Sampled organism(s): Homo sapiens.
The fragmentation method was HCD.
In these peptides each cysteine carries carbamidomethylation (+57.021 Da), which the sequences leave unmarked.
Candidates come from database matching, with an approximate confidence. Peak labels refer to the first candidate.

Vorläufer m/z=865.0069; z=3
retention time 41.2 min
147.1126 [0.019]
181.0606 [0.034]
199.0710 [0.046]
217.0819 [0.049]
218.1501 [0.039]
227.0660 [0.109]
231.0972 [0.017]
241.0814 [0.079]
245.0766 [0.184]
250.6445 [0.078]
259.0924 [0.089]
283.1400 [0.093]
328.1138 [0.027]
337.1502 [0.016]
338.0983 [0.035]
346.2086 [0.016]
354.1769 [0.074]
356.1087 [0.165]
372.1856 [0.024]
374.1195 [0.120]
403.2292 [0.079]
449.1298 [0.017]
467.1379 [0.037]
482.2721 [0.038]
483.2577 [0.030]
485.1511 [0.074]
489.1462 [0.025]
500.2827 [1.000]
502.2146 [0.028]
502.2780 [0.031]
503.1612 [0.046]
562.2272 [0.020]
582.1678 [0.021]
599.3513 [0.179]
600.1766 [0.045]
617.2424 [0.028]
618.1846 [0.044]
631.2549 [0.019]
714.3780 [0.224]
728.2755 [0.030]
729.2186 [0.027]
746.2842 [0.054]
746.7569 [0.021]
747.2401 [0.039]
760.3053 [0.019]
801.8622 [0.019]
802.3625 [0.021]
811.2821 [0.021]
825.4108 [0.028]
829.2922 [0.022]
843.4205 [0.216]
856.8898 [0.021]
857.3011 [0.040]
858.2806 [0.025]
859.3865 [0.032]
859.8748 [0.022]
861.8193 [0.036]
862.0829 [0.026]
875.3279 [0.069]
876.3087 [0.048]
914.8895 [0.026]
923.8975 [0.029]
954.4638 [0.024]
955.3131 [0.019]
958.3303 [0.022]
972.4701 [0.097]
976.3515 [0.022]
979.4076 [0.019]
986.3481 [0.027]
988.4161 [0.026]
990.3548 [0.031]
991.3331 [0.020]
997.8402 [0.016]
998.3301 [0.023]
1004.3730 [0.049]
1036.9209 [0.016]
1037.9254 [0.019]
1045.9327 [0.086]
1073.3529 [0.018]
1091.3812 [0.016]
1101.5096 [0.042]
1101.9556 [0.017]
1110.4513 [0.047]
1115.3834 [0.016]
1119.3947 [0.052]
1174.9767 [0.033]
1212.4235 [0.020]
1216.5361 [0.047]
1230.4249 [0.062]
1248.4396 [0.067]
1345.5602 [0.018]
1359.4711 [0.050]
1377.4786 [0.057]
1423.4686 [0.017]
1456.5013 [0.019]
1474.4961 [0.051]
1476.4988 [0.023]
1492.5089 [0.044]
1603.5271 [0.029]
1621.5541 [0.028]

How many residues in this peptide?
Length: 22 residues.

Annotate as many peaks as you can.
147.1126 [y1 +K] | 218.1501 [y2 +A] | 346.2086 [y3 +Q] | 403.2292 [y4 +G] | 500.2827 [y5 +P] | 250.6445 [y5^2] | 599.3513 [y6 +V] | 714.3780 [y7 +D] | 843.4205 [y8 +E] | 972.4701 [y9 +E] | 1101.5096 [y10 +E] | 1216.5361 [y11 +D] | 1345.5602 [y12 +E] | 801.8622 [y14^2 +KE] | 923.8975 [y16^2 +ED] | 988.4161 [y17^2 +E] | 1045.9327 [y18^2 +D] | 1110.4513 [y19^2 +E] | 1174.9767 [y20^2 +E] | 245.0766 [b2 +ED] | 374.1195 [b3 +E] | 503.1612 [b4 +E] | 618.1846 [b5 +D] | 747.2401 [b6 +E] | 1119.3947 [b9 +EDK] | 1248.4396 [b10 +E] | 1377.4786 [b11 +E] | 1492.5089 [b12 +D] | 746.7569 [b12^2] | 1621.5541 [b13 +E] | 811.2821 [b13^2] | 997.8402 [b16^2 +EED] | 483.2577 [y5-NH3] | 825.4108 [y8-H2O] | 954.4638 [y9-H2O] | 914.8895 [y16-H2O^2] | 979.4076 [y17-H2O^2] | 1036.9209 [y18-H2O^2] | 227.0660 [b2-H2O] | 356.1087 [b3-H2O] | 485.1511 [b4-H2O] | 600.1766 [b5-H2O] | 729.2186 [b6-H2O] | 1230.4249 [b10-H2O] | 1359.4711 [b11-H2O] | 1474.4961 [b12-H2O] | 1603.5271 [b13-H2O] | 217.0819 [a2] | 231.0972 [internal EE-CO] | 241.0814 [internal EE-H2O] | 259.0924 [internal EE] | 283.1400 [internal PGQ] | 354.1769 [internal PGQA] | 489.1462 [internal DEED] | 502.2146 [internal EEDK] | 802.3625 [y14^2 13C]

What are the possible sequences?
EDEEDEEDKEEDEEEDVPGQAK (prob. 99%)

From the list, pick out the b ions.
b2, b3, b4, b5, b6, b9, b10, b11, b12, b13 and b16.

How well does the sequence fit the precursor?
The calculated m/z is 865.0071, so the error is -0.2 ppm.